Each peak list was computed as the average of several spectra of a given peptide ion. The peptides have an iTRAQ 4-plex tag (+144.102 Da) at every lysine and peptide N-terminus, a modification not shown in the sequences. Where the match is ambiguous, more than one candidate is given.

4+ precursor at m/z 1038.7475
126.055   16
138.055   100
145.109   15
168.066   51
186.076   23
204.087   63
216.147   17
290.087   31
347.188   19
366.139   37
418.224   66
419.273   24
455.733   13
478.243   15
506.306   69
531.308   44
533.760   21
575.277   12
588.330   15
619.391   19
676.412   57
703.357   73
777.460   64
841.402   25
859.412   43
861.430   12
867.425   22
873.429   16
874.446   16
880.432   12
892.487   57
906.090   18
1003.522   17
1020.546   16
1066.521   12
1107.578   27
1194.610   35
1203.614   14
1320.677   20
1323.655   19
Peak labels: 419.273 (y2 +KQ); 506.306 (y3 +S); 619.391 (y4 +L); 676.412 (y5 +G); 777.460 (y6 +T); 892.487 (y7 +D); 1020.546 (y8 +Q); 1107.578 (y9 +S); 1194.610 (y10 +S); 1323.655 (y11 +E); 216.147 (b1 +A); 347.188 (b2 +M); 418.224 (b3 +A); 531.308 (b4 +L); 588.330 (b5 +G); 703.357 (b6 +D); 906.090 (b23+++); 1003.522 (y8-NH3); 859.412 (b8-H3PO4); 145.109 (intact tag)
Possible sequences:
* AMALGDSS(ph)PQTTEPVLREHEVQDIESSQDTGLSKQ [0.75]
* AMALGDS(ph)SPQTTEPVLREHEVQDIESSQDTGLSKQ [0.20]
Positional isomers that this scan does not fully resolve.
Protein's organism: Mus musculus

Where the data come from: The sample was prepared from Mus musculus. Note that fragmentation was by HCD.